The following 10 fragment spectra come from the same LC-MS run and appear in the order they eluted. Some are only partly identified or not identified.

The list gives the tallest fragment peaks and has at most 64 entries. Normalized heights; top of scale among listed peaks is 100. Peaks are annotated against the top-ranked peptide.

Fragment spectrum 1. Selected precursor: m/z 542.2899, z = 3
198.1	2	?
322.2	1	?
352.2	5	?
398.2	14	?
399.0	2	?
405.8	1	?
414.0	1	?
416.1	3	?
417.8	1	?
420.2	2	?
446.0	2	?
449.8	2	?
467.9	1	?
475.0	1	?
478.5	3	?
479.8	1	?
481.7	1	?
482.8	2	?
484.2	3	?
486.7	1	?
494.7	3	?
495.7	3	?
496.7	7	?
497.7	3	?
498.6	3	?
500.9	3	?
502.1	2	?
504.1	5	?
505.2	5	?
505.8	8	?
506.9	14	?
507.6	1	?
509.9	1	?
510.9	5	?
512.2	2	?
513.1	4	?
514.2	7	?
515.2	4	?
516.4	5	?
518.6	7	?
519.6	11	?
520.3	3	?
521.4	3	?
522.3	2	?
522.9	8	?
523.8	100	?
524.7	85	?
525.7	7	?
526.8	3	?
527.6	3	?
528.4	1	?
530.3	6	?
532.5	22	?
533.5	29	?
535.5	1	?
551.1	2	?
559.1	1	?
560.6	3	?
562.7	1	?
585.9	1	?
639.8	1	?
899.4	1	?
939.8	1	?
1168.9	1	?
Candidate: not identified

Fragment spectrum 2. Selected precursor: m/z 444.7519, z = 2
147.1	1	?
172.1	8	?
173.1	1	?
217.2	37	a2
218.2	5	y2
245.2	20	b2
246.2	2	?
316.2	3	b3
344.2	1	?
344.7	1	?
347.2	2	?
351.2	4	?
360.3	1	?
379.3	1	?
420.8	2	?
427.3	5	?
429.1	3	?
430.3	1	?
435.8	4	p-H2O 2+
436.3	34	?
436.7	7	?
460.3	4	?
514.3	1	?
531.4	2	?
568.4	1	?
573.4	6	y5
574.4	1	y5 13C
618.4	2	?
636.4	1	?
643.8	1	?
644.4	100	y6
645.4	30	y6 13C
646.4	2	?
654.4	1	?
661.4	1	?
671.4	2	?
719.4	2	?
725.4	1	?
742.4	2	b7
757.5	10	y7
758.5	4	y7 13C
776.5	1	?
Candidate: MIAQNLAK
Chance of being right: 0.80
Other possibilities: other (0.20)

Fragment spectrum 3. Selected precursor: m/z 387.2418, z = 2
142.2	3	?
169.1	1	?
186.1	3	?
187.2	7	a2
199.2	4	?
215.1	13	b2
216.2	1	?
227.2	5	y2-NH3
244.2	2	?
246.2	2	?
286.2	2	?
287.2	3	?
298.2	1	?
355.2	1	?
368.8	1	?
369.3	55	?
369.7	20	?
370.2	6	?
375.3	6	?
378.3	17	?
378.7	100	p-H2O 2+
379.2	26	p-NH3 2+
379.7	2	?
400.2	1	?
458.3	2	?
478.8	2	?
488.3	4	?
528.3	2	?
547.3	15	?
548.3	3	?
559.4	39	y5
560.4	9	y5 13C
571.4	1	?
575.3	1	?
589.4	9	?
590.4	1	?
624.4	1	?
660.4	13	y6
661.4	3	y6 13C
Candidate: ITTTLPK
Chance of being right: 0.65
Other possibilities: other (0.35)

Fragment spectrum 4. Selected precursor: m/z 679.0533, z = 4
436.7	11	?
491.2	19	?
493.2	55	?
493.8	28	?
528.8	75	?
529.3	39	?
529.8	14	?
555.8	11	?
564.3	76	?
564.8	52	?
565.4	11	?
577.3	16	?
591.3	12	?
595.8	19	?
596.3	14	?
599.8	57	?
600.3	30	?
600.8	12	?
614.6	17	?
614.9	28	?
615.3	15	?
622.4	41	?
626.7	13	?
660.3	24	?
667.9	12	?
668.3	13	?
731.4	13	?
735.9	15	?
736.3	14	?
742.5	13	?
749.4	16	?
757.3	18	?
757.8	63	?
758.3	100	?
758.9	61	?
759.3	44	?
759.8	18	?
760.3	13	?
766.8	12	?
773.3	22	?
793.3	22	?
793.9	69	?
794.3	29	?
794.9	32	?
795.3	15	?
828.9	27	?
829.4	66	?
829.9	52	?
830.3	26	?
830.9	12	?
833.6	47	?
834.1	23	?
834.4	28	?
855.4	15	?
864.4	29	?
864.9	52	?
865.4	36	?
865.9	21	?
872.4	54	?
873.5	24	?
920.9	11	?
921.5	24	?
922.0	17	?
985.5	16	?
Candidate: unidentified

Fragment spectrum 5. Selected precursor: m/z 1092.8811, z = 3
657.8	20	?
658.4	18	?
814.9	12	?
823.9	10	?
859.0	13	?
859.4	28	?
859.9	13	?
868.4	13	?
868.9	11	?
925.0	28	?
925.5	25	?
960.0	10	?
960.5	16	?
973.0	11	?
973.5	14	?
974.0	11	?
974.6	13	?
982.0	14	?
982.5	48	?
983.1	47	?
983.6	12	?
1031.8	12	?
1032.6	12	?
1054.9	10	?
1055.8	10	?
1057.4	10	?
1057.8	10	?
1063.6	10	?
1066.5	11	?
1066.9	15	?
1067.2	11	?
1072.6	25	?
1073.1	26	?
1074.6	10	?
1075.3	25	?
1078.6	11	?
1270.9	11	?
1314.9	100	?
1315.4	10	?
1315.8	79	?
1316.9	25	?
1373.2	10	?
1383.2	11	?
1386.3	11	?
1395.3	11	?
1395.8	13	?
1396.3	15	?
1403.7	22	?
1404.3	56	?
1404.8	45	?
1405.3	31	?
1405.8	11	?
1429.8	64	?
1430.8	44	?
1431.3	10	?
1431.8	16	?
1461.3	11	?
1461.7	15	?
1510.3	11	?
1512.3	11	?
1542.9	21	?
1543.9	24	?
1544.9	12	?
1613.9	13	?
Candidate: no confident match

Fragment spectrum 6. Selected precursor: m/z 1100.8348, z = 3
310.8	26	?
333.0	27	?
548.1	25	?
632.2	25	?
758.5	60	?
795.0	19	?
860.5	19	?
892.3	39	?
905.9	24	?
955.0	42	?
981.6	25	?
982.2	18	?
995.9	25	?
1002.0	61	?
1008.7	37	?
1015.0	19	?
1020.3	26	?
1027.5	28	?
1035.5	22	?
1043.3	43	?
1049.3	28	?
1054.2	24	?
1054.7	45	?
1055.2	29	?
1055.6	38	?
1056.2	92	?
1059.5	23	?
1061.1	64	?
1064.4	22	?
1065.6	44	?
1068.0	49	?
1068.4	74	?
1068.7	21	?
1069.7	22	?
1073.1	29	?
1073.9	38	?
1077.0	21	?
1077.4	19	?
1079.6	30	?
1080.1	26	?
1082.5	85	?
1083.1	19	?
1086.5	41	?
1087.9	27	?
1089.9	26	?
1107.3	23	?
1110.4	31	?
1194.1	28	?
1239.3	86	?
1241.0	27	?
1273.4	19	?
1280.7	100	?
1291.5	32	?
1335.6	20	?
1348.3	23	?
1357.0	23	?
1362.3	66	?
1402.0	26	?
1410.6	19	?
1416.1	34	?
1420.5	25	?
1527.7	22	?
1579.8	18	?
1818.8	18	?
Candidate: unassigned

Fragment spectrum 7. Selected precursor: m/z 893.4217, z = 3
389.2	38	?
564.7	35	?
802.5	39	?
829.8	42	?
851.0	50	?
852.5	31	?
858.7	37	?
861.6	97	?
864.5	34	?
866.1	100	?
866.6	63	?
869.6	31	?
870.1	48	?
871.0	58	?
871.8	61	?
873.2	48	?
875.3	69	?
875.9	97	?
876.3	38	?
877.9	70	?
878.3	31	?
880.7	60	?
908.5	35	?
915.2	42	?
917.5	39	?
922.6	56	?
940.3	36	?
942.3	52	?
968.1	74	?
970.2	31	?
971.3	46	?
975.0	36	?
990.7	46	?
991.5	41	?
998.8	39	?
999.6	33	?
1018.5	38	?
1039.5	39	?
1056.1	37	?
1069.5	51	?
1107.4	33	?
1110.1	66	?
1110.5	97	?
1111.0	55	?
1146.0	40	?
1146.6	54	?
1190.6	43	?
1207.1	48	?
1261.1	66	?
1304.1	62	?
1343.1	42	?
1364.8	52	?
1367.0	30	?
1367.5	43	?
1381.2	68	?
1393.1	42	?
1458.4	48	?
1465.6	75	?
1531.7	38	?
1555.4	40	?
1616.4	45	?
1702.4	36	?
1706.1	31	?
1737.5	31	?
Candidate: none found

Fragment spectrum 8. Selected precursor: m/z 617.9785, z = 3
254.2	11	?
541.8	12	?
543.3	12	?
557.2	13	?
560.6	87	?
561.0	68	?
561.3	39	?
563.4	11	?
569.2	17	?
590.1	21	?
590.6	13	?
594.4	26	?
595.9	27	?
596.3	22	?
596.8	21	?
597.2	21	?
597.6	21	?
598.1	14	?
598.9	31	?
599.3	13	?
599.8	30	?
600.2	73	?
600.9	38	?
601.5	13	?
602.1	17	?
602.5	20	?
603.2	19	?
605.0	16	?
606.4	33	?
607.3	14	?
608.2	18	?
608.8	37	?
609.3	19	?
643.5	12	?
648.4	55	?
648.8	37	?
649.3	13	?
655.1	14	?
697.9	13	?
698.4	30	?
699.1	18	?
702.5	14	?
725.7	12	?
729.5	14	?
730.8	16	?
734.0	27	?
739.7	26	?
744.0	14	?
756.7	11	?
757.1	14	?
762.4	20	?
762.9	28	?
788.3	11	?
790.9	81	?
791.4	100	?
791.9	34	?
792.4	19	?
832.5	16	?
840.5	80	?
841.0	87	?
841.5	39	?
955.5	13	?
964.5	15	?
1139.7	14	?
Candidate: no reliable match

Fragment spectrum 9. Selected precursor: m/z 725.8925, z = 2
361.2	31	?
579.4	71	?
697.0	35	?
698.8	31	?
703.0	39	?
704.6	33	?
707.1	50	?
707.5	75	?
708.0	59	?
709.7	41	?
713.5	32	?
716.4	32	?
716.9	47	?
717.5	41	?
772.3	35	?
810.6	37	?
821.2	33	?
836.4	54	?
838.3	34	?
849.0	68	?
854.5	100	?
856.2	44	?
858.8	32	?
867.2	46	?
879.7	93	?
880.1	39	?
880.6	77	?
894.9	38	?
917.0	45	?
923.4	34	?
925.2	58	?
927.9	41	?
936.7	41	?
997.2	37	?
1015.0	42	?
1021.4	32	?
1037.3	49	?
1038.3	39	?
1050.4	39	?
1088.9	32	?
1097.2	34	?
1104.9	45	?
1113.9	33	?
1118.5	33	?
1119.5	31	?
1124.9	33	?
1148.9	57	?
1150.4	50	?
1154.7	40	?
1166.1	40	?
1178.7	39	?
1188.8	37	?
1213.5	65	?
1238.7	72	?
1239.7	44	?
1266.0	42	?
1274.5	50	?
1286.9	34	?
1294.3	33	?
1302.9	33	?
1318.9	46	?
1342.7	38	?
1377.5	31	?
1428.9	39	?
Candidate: no confident match

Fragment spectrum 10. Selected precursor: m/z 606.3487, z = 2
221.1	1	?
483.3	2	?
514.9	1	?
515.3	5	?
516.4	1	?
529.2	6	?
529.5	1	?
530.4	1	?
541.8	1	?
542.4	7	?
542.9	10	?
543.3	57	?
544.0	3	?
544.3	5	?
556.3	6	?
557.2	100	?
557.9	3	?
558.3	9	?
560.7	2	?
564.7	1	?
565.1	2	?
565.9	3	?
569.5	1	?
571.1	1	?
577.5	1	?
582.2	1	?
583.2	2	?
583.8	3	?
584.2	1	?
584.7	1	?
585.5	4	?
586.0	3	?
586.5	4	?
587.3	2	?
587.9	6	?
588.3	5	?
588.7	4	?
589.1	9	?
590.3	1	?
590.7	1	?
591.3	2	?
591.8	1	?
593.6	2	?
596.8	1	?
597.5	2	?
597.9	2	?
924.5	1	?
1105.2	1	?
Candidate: unknown

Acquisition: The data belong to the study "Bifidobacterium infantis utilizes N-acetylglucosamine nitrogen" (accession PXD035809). Species in the dataset: Bifidobacterium longum subsp. infantis and Bifidobacterium longum subsp. infantis ATCC 15697 = JCM 1222 = DSM 20088. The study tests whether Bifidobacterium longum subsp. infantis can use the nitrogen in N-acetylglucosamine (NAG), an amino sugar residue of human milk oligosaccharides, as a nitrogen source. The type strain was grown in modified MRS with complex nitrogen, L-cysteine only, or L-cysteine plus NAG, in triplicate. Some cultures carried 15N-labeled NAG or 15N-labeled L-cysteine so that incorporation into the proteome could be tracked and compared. Experimental condition: strain: ATCC 15697 (UMA 272); material: cells; medium: modified MRS with L-cysteine 0.03% only; time: mid-exponential phase. Proteins were cut into peptides with trypsin. Data acquired on Orbitrap Fusion. The fragment scans are low resolution (about ±0.5 m/z).